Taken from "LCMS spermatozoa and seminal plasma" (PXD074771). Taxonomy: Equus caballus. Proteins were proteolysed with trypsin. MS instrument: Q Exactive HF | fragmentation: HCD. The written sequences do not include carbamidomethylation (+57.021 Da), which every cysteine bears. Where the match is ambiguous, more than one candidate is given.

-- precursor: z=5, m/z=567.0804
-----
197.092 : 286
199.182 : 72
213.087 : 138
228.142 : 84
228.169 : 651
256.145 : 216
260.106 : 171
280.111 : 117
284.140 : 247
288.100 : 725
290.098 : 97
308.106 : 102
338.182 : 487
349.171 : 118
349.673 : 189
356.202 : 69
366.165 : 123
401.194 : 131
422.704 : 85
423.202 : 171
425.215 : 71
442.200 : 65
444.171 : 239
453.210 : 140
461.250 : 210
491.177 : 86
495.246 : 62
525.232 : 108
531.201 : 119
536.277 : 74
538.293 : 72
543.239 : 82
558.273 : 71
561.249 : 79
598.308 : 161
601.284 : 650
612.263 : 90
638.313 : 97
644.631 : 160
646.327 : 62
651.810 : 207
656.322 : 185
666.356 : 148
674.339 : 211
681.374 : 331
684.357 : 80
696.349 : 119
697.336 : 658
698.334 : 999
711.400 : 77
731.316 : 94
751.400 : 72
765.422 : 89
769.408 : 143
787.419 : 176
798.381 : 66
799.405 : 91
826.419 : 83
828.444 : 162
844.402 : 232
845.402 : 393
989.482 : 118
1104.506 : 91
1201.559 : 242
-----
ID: TTDGSVLLIPWCSVTPDYDLHGAWK 99%
Modified residues: only the fixed ones
Calculated monoisotopic mass: 2830.3636 Da
Mass error: +0.7 ppm
Share of listed intensity explained: 31%
Bonds covered: 12 of 24
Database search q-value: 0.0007
From protein: Fibronectin type-II domain-containing protein (LOC100070087, A0A3Q2HNU3)
Species: Equus caballus
Peptide ends: one end was not made by the enzyme
Residues whose order the peaks leave open: T1-V6, P10-V14, G22-K25
Annotation:
-----
197.092 : 286 (unknown)
199.182 : 72 (unknown)
213.087 : 138 (unknown)
228.142 : 84 (unknown)
228.169 : 651 (unknown)
256.145 : 216 (unknown)
260.106 : 171 (unknown)
280.111 : 117 (unknown)
284.140 : 247 (unknown)
288.100 : 725 (unknown)
290.098 : 97 (unknown)
308.106 : 102 (unknown)
338.182 : 487 (unknown)
349.171 : 118 (unknown)
349.673 : 189 (unknown)
356.202 : 69 (y6 2+)
366.165 : 123 (unknown)
401.194 : 131 (y10 3+)
422.704 : 85 (unknown)
423.202 : 171 (unknown)
425.215 : 71 (unknown)
442.200 : 65 (unknown)
444.171 : 239 (b5-H2O)
453.210 : 140 (unknown)
461.250 : 210 (y4)
491.177 : 86 (int(PDYD))
495.246 : 62 (y8 2+)
525.232 : 108 (unknown)
531.201 : 119 (int(PWCS))
536.277 : 74 (unknown)
538.293 : 72 (unknown)
543.239 : 82 (b6-H2O)
558.273 : 71 (unknown)
561.249 : 79 (b6)
598.308 : 161 (y5)
601.284 : 650 (y10 2+)
612.263 : 90 (unknown)
638.313 : 97 (unknown)
644.631 : 160 (y16 3+)
646.327 : 62 (unknown)
651.810 : 207 (y11 2+)
656.322 : 185 (b7-H2O)
666.356 : 148 (unknown)
674.339 : 211 (b7)
681.374 : 331 (unknown)
684.357 : 80 (unknown)
696.349 : 119 (unknown)
697.336 : 658 (unknown)
698.334 : 999 (unknown)
711.400 : 77 (y6)
731.316 : 94 (int(PWCSVT))
751.400 : 72 (unknown)
765.422 : 89 (unknown)
769.408 : 143 (b8-H2O)
787.419 : 176 (b8)
798.381 : 66 (unknown)
799.405 : 91 (unknown)
826.419 : 83 (y7)
828.444 : 162 (unknown)
844.402 : 232 (unknown)
845.402 : 393 (unknown)
989.482 : 118 (y8)
1104.506 : 91 (y9)
1201.559 : 242 (y10)
-----